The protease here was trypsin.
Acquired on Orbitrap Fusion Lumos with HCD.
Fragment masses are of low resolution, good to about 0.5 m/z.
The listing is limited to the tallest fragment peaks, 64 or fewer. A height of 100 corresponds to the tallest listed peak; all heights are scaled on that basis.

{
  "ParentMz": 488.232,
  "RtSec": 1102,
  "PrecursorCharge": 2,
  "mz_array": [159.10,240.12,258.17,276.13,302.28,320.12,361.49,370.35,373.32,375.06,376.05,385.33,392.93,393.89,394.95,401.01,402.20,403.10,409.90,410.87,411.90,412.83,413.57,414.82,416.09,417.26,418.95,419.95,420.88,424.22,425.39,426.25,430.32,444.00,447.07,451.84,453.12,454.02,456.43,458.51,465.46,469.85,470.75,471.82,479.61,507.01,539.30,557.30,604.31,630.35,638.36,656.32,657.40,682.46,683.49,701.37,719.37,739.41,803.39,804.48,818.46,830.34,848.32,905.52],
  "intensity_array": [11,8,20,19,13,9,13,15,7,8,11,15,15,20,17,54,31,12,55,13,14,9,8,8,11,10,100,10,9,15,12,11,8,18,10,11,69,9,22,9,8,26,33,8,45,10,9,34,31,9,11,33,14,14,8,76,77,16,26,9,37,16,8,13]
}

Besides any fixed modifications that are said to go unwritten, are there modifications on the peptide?
Yes, it bears oxidation on M3.

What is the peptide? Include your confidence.
1) ATM(+15.99)VGDHTK (firm)

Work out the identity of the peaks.
y3 385.33 | y5 557.30 | y6 656.32 | y7 803.39 | y8^2 453.12 | b3 320.12 | y5-18 539.30 | y6-18 638.36 | precursor-18^2 479.61 | y6 isotope 657.40 | y7 isotope 804.48